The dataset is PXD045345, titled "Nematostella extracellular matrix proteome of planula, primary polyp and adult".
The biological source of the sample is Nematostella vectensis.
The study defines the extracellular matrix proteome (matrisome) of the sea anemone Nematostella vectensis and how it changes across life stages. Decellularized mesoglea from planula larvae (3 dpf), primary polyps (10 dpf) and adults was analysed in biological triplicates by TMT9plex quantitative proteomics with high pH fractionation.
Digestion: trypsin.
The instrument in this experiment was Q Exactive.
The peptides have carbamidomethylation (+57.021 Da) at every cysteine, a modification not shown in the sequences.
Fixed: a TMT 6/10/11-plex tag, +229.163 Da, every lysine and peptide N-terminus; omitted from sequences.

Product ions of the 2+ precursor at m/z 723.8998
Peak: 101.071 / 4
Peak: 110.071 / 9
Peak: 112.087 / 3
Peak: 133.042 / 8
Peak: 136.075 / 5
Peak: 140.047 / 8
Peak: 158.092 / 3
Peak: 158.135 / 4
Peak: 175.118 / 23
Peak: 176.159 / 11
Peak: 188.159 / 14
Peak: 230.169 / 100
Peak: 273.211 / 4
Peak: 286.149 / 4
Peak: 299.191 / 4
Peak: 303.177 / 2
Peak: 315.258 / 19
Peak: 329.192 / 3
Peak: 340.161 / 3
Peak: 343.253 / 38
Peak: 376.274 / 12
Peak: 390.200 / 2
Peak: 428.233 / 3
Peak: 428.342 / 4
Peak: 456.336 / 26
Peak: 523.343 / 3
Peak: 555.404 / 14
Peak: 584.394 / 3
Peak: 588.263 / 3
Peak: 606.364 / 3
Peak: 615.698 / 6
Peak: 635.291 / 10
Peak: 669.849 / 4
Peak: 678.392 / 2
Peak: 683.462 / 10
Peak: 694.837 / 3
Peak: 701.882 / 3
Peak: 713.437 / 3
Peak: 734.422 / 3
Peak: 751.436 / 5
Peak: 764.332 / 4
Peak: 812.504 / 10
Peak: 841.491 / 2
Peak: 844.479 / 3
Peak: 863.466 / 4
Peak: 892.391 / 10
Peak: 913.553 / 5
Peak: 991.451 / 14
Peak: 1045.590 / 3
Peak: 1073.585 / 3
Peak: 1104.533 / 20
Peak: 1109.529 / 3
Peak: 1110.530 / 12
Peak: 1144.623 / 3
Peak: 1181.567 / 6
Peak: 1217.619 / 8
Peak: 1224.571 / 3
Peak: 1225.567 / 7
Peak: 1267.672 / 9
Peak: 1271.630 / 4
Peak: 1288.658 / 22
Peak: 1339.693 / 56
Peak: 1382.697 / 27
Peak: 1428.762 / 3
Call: LLVQETCAQR (firm)
Elemental formula: C58[13C]4H108N17[15N]O19S
Error: -0.9 ppm
Intensity explained: 54%
Cleavages seen: 9 of 9
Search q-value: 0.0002
Protein's organism: Nematostella vectensis
Labelled peaks: 101.071 is immonium Q, 112.087 is immonium R-NH3, 133.042 is immonium C(cam), 158.092 is y1-NH3, 175.118 is y1, 230.169 is whole tag, 286.149 is y2-NH3, 303.177 is y2, 315.258 is a1, 343.253 is b1, 428.342 is a2, 456.336 is b2, 555.404 is b3, 635.291 is y5, 683.462 is b4, 764.332 is y6, 812.504 is b5, 892.391 is y7, 913.553 is b6, 991.451 is y8, 1045.590 is a7, 1073.585 is b7, 1104.533 is y9, 1144.623 is b8